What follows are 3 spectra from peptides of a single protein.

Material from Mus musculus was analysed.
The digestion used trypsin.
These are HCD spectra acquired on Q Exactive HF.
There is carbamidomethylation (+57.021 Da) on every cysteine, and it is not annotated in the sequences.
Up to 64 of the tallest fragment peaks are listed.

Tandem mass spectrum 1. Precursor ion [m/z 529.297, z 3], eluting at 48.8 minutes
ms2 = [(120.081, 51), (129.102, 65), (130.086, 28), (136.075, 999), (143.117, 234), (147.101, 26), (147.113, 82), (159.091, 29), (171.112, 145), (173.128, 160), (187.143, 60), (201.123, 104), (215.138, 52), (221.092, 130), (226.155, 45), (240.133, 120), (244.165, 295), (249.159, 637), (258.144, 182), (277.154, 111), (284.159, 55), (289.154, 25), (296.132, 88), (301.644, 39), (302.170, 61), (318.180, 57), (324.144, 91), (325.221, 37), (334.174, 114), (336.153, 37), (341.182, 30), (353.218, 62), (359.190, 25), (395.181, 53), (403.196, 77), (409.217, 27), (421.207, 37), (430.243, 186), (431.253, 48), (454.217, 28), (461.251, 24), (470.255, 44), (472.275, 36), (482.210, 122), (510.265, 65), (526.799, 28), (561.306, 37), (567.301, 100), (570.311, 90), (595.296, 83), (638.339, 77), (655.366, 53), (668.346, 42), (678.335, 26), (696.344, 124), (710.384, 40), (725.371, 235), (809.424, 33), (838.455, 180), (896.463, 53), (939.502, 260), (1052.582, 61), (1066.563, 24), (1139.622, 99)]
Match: IYGLSLTLSAHWPK
Conf.: very high
Other contenders: -
Fragment assignments: 129.102 (y1-H2O+), 130.086 (y1-NH3+), 136.075 (immonium Y), 143.117 (int(GL-CO)), 147.113 (y1+), 159.091 (immonium W), 171.112 (int(GL)), 173.128 (int(LS-CO)), 187.143 (int(LT-CO)), 201.123 (int(LS)), 215.138 (int(LT)), 221.092 (int(YG)), 226.155 (y2-H2O+), 240.133 (int(GLS-H2O)), 244.165 (y2+), 249.159 (a2+), 258.144 (int(GLS)), 277.154 (b2+), 284.159 (int(SLT-H2O)), 296.132 (int(SAH)), 302.170 (int(SLT)), 324.144 (int(HW)), 334.174 (b3+), 395.181 (int(AHW)), 409.217 (int(LSAH)), 421.207 (int(YGLS)), 430.243 (y3+), 461.251 (y8-H2O++), 470.255 (y8++), 482.210 (int(SAHW)), 526.799 (y9++), 561.306 (y10-H2O++), 567.301 (y4+), 570.311 (y10++), 638.339 (y5+), 655.366 (y12++), 725.371 (y6+), 838.455 (y7+), 939.502 (y8+), 1052.582 (y9+), 1139.622 (y10+)

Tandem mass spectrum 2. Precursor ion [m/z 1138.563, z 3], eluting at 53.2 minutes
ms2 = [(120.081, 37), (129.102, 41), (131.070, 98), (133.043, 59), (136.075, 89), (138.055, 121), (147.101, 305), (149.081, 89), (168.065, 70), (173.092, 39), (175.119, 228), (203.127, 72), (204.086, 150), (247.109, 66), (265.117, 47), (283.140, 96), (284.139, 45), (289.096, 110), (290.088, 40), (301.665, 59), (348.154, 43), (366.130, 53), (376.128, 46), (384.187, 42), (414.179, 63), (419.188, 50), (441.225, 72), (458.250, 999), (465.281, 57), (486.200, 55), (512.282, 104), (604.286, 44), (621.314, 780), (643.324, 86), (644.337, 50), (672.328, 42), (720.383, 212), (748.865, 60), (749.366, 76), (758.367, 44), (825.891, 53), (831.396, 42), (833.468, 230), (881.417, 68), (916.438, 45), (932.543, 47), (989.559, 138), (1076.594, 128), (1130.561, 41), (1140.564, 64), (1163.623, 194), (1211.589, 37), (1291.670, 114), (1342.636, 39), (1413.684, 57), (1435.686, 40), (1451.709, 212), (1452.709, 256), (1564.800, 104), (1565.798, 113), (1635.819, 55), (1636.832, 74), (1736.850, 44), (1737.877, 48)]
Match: MPGQTKPLCDTLATYTAICQSSGVIVYPWR
Conf.: very high
Other contenders: -
Fragment assignments: 133.043 (immonium C(cam)), 136.075 (immonium Y), 173.092 (int(AT)), 175.119 (y1+), 247.109 (int(TY-H2O)), 265.117 (int(TY)), 283.140 (int(PGQ)), 284.139 (int(PW)), 289.096 (int(CQ)), 376.128 (int(CQS)), 384.187 (int(PGQT)), 414.179 (b4+), 441.225 (y3-NH3+), 458.250 (y3+), 486.200 (int(PLCD)), 512.282 (int(PGQTK)), 604.286 (y4-NH3+), 621.314 (y4+), 643.324 (b6+), 720.383 (y5+), 748.865 (b14-H2O++), 749.366 (b14-NH3++), 833.468 (y6+), 881.417 (b16-NH3++), 916.438 (b17-H2O++), 932.543 (y7+), 989.559 (y8+), 1076.594 (y9+), 1163.623 (y10+), 1291.670 (y11+), 1342.636 (b12+), 1413.684 (b13+), 1451.709 (y12+), 1452.709 (y12+ isotope), 1564.800 (y13+), 1565.798 (y13+ isotope), 1635.819 (y14+), 1636.832 (y14+ isotope)

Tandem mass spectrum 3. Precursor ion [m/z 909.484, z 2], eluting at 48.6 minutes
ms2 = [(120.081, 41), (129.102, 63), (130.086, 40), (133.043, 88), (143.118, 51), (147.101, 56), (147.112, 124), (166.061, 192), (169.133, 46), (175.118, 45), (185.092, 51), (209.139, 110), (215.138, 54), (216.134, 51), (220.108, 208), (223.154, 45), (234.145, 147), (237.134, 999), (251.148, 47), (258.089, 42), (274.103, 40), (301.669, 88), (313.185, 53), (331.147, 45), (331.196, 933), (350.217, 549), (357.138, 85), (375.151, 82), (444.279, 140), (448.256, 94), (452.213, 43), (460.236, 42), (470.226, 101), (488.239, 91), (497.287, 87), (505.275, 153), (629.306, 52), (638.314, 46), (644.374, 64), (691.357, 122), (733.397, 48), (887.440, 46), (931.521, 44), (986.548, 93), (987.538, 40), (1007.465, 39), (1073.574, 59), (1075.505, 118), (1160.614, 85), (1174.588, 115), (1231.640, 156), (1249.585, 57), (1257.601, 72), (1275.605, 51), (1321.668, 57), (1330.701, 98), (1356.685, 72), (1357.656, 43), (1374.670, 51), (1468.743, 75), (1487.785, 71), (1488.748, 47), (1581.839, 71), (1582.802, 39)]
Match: VHIFFQDGMVTVIPSK
Conf.: very high
Other contenders: -
Fragment assignments: 120.081 (immonium F), 129.102 (y1-H2O+), 130.086 (y1-NH3+), 147.112 (y1+), 185.092 (int(PS)), 209.139 (a2+), 216.134 (y2-H2O+), 223.154 (int(HI-CO)), 234.145 (y2+), 237.134 (b2+), 251.148 (int(HI)), 313.185 (y3-H2O+), 331.196 (y3+), 350.217 (b3+), 444.279 (y4+), 497.287 (b4+), 629.306 (b11-H2O++), 638.314 (b11++), 887.440 (b7+), 931.521 (y9+), 1075.505 (b9+), 1174.588 (b10+), 1257.601 (b11-H2O+), 1275.605 (b11+), 1321.668 (y12+), 1356.685 (b12-H2O+), 1357.656 (b12-NH3+), 1374.670 (b12+), 1468.743 (y13+), 1487.785 (b13+), 1581.839 (y14+)

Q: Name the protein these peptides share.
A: Mucin-2 (Fcgbpl1, E9PVG8).